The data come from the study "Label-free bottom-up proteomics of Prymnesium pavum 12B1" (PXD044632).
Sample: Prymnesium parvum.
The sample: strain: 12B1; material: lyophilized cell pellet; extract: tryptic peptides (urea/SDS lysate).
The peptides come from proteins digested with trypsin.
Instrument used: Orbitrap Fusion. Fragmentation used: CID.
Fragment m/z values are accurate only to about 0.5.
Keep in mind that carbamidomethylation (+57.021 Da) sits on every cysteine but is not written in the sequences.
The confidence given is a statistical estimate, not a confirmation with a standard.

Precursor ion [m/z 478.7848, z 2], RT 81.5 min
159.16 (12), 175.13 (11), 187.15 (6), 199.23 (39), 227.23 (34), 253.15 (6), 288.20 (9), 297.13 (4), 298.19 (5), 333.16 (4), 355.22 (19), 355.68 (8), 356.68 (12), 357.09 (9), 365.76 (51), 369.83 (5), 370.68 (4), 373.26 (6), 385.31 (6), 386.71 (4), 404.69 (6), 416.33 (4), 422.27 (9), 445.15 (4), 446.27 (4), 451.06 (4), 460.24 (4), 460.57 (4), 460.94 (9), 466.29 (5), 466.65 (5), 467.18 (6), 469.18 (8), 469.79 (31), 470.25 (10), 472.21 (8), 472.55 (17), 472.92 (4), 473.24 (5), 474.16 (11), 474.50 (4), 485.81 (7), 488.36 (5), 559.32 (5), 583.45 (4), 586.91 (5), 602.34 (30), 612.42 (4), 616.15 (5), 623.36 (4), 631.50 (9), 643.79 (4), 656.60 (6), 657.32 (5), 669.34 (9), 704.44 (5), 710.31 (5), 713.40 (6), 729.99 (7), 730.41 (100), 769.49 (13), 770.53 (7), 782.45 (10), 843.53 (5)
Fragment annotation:
175.13	y1
288.20	y2
474.16	y3
602.34	y4
730.41	y5
365.76	y5^2
843.53	y6
422.27	y6^2
227.23	b2
355.22	b3
669.34	b5
782.45	b6
713.40	y5-NH3
466.29	b4-NH3
199.23	a2
469.79	parent-H2O^2
159.16	W immonium
Candidates: {"LLQQWLR": "confident"}
Mods: none | Intensity explained: 58% | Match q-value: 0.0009 | From protein: DUF3089 domain-containing protein (AB1Y20_007698, A0AB34IVZ2) | Location: 188-194 | Protein's organism: Prymnesium parvum | Precursor neutral mass: 955.555 Da